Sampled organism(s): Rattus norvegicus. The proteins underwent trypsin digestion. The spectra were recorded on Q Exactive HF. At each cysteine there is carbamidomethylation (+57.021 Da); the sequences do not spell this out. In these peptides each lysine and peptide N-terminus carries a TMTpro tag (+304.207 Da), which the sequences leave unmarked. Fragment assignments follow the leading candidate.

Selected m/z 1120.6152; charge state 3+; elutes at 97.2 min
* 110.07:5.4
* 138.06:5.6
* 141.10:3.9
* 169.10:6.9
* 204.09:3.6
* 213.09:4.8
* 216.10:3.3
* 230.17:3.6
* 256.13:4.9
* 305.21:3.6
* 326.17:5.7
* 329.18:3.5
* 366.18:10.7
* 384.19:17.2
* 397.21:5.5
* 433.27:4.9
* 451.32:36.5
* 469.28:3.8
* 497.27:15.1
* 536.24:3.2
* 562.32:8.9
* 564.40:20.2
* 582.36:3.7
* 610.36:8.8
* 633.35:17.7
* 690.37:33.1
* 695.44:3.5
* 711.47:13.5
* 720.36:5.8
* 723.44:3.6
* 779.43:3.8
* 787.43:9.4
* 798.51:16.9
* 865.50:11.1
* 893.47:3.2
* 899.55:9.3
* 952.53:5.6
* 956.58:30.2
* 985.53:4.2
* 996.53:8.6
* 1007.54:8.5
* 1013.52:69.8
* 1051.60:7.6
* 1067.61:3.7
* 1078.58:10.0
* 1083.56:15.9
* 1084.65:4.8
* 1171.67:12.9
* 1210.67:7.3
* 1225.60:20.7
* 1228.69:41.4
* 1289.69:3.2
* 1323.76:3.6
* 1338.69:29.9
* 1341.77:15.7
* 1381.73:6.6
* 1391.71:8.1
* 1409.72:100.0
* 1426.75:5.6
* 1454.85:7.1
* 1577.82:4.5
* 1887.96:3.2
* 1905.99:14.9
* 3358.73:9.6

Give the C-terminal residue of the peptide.
K = lysine.

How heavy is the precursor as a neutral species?
3358.824 Da, calculated as (m/z − 1.00728) × 3.

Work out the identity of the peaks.
451.32 y1, 564.40 y2, 711.47 y3, 798.51 y4, 899.55 y5, 956.58 y6, 1171.67 y8, 1228.69 y9, 1341.77 y10, 1454.85 y11, 433.27 b1, 562.32 b2, 633.35 b3, 690.37 b4, 787.43 b5, 1013.52 b7, 1225.60 b9, 1338.69 b10, 1409.72 b11, 1577.82 b13, 1905.99 b16, 1067.61 y7-NH3, 1210.67 y9-H2O, 1323.76 y10-H2O, 1391.71 b11-H2O, 1887.96 b16-H2O, 985.53 a7, 1381.73 a11, 141.10 int. AP-CO, 169.10 int. AP, 213.09 int. PD, 216.10 int. SQ, 256.13 int. PAS, 326.17 int. PDL, 329.18 int. SQL, 384.19 int. PASQ, 397.21 int. PDLA, 497.27 int. PASQL, 536.24 int. PPEPD, 610.36 int. PASQLL, 305.21 cleaved tag

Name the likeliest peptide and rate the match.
{"QEAGPPEPDLAPASQLLLGSQGTSFLK": "99%"}